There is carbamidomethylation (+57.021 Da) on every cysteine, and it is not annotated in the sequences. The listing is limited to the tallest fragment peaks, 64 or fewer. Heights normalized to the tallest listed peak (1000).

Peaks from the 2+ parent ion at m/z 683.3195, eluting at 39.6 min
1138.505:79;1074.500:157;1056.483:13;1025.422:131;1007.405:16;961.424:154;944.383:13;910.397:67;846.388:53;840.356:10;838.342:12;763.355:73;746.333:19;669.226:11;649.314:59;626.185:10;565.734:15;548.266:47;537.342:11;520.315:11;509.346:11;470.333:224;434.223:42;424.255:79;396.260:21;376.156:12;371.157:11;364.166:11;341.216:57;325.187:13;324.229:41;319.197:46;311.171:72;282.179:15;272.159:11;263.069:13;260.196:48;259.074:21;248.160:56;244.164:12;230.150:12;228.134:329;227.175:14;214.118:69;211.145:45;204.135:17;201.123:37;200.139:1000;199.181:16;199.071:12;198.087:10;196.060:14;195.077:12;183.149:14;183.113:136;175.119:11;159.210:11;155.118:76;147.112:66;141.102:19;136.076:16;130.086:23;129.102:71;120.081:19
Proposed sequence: NIIDM[+15.9949]NTNDATK
Assignment confidence: very strong
Modifications: oxidation on M5; Calculated mass: 1364.6242 Da; Intensity explained: 68%; Cleavages seen: 10 of 11; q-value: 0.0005; Precursor neutral mass: 1364.624 Da
Peaks accounted for: y1 (147.112); y2 (248.160); y3 (319.197); y4 (434.223); y5 (548.266); y6 (649.314); y7 (763.355); y8 (910.397); y9 (1025.422); y10 (1138.505); b2 (228.134); b3 (341.216); y1-H2O (129.102); y1-NH3 (130.086); y2-H2O (230.150); y7-NH3 (746.333); y8-CH4SO (846.388); y9-CH4SO (961.424); y9-H2O (1007.405); y10-CH4SO (1074.500); a2 (200.139); internal-II-CO (199.181); internal-II (227.175); internal-DM[+15.9949] (263.069); internal-IDM[+15.9949] (376.156)

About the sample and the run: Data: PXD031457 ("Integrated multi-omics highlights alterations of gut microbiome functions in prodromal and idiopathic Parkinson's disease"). Recorded for this sample: organism: human gut metagenome; material: feces. enzyme=trypsin. The spectra were recorded on Q Exactive HF.